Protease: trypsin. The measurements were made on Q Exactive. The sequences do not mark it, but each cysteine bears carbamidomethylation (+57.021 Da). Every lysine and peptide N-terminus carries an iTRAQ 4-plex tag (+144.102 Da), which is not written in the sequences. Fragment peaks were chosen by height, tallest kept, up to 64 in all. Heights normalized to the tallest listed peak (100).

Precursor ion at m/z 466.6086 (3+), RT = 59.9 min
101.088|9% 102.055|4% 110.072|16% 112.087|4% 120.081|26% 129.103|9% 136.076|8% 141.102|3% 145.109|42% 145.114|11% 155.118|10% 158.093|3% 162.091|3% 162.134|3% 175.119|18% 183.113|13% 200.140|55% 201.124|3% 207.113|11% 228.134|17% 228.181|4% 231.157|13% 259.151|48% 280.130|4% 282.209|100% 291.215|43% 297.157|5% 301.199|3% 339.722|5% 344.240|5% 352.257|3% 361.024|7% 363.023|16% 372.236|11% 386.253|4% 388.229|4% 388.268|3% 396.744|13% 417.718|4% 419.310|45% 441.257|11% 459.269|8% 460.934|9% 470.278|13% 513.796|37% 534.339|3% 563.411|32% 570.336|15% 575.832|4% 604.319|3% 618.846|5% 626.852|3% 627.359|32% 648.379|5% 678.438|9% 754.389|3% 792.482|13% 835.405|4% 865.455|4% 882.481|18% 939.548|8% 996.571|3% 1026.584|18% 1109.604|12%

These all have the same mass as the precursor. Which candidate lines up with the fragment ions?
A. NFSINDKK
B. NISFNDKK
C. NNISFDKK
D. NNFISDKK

Result: B, NISFNDKK. Ion matches (b and y): 10 for A, 16 for B, 8 for C and 8 for D.

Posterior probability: 99%
Fragment annotation: 120.08 = imm(F); 145.11 = tag ion; 183.11 = int IS-H2O; 201.12 = int IS; 231.16 = a1; 259.15 = b1; 282.21 = y2^2; 291.22 = y1; 339.72 = y3^2; 344.24 = a2; 372.24 = b2; 388.23 = y4-NH3^2; 396.74 = y4^2; 441.26 = b3-H2O; 459.27 = b3; 460.93 = prec-NH3^3; 470.28 = y5^2; 513.80 = y6^2; 563.41 = y2; 570.34 = y7^2; 678.44 = y3; 792.48 = y4; 835.41 = b6; 939.55 = y5; 1026.58 = y6